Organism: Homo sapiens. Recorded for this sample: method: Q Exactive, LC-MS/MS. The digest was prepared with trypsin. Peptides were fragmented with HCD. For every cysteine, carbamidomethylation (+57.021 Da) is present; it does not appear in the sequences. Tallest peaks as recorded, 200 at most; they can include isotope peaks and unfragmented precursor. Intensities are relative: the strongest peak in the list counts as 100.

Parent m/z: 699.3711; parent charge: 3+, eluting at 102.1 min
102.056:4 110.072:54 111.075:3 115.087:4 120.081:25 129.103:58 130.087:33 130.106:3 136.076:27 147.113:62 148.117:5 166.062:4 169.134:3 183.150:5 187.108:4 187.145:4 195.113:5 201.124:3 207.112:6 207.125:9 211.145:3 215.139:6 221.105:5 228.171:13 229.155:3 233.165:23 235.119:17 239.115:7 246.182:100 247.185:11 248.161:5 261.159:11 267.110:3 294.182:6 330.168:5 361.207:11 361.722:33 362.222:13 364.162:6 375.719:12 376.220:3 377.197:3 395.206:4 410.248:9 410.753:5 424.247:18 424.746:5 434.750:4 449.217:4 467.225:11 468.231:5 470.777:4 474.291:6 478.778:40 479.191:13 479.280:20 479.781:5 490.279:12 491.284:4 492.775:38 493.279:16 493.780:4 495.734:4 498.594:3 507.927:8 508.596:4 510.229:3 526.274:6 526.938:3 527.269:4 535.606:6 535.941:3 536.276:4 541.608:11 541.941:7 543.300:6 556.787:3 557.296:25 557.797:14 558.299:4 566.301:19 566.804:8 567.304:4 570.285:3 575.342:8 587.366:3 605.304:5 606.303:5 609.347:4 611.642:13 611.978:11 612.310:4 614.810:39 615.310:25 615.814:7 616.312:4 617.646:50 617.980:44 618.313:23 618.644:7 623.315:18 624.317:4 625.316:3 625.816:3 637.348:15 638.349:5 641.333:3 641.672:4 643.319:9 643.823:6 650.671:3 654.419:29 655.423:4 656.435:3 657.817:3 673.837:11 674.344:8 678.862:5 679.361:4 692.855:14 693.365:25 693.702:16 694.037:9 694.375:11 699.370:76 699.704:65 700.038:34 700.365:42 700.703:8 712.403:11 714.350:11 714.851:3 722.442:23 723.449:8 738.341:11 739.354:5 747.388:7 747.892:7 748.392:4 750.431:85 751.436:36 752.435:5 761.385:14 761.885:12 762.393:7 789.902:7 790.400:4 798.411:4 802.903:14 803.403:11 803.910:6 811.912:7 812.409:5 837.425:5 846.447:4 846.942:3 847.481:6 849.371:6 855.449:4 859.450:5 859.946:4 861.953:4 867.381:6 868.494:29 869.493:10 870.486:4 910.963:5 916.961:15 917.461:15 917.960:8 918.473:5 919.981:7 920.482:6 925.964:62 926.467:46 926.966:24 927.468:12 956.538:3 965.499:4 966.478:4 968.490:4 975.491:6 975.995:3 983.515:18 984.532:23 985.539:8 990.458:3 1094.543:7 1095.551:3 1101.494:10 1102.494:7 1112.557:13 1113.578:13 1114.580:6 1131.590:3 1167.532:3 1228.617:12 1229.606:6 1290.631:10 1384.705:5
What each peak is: 102.056: imm. E | 110.072: imm. H | 111.075: imm. H isotope | 120.081: imm. F | 129.103: y1-H2O+ | 130.087: y1-NH3+ | 130.106: y1-H2O+ isotope | 136.076: imm. Y | 147.113: y1+ | 148.117: y1+ isotope | 183.150: IP-CO internal | 187.145: TI-CO internal | 207.112: a2+ | 207.125: PH-CO internal | 211.145: IP internal | 215.139: TI internal | 221.105: HT-H2O internal | 228.171: y2-H2O+ | 229.155: y2-NH3+ | 233.165: FI-CO internal | 235.119: PH internal | 239.115: HT internal | 246.182: y2+ | 247.185: y2+ isotope | 261.159: FI internal | 267.110: HE internal | 330.168: TID internal | 361.207: y3+ | 364.162: PHE internal | 375.719: b6++ | 376.220: b6++ isotope | 395.206: GVHT internal | 424.247: b7++ | 424.746: b7++ isotope | 434.750: y8++ | 467.225: HTID internal | 468.231: HTID internal isotope | 474.291: y4+ | 479.191: PHEN(deam) internal | 490.279: b4+ | 491.284: b4+ isotope | 492.775: b8++ | 493.279: b8++ isotope | 493.780: b8++ 2nd isotope | 556.787: y10++ | 557.296: b9++ | 557.797: b9++ isotope | 558.299: b9++ 2nd isotope | 575.342: y5+ | 609.347: a5+ | 614.810: b10++ | 615.310: b10++ isotope | 615.814: b10++ 2nd isotope | 616.312: b10++ 3rd isotope | 637.348: b5+ | 638.349: b5+ isotope | 643.319: b11++ | 643.823: b11++ isotope | 673.837: y12++ | 674.344: y12++ isotope | 692.855: b12++ | 693.365: precursor-H2O+++ | 693.702: precursor-H2O+++ isotope | 694.037: precursor-H2O+++ 2nd isotope | 694.375: precursor-H2O+++ 3rd isotope | 699.370: precursor+++ | 699.704: precursor+++ isotope | 700.038: precursor+++ 2nd isotope | 712.403: y6+ | 750.431: b6+ | 751.436: b6+ isotope | 752.435: b6+ 2nd isotope | 761.385: b13++ | 761.885: b13++ isotope | 762.393: b13++ 2nd isotope | 802.903: b14-H2O++ | 803.403: b14-H2O++ isotope | 803.910: b14-H2O++ 2nd isotope | 811.912: b14++ | 812.409: b14++ isotope | 847.481: b7+ | 859.450: b15-H2O++ | 859.946: b15-H2O++ isotope | 868.494: y8+ | 869.493: y8+ isotope | 916.961: b16-H2O++ | 917.461: b16-H2O++ isotope | 917.960: b16-H2O++ 2nd isotope | 925.964: b16++ | 926.467: b16++ isotope | 926.966: b16++ 2nd isotope | 927.468: b16++ 3rd isotope | 965.499: y9-H2O+ | 966.478: y9-NH3+ | 975.491: b17++ | 975.995: b17++ isotope | 983.515: y9+ | 984.532: b8+ | 985.539: b8+ isotope | 1094.543: y10-H2O+ | 1095.551: y10-H2O+ isotope | 1112.557: y10+ | 1113.578: b9+ | 1114.580: b9+ isotope | 1228.617: b10+ | 1384.705: b12+
Top hit: YAVRFIPHEN(deam)GVHTIDVK - 99%
Modified residues: deamidation on N10; Molecular formula: C96H146N26O27; Explained intensity: 68%; Backbone bonds with an ion: 14 of 17; Source protein: Filamin-B (FLNB, O75369); Protein's organism: Homo sapiens; Precursor neutral mass: 2095.091 Da